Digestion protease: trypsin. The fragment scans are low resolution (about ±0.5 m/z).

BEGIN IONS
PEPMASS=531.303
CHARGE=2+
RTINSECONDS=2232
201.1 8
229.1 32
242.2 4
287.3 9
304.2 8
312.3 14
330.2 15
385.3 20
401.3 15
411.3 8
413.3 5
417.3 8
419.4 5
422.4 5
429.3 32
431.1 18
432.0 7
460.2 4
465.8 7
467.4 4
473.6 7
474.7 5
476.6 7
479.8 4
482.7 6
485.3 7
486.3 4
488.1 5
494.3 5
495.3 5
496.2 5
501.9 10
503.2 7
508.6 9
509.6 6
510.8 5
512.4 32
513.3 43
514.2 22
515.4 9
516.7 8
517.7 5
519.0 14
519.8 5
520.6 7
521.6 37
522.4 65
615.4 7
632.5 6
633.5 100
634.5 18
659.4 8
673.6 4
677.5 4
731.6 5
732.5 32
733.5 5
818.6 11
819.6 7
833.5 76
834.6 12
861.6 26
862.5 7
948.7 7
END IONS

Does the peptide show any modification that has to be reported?
The answer is no.

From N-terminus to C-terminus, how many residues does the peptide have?
Residues: 9.

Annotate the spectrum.
401.3 = y3 +LLR, 633.5 = y5 +MT, 833.5 = y7 +SL, 417.3 = y7²⁺, 948.7 = y8 +D, 229.1 = b2 +LD, 429.3 = b4 +SL, 485.3 = y4-NH3, 615.4 = y5-H2O, 411.3 = b4-H2O, 201.1 = a2, 522.4 = p-H2O²⁺, 634.5 = y5 iso1, 834.6 = y7 iso1

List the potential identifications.
LDSLMTLLR
Match confidence: 0.90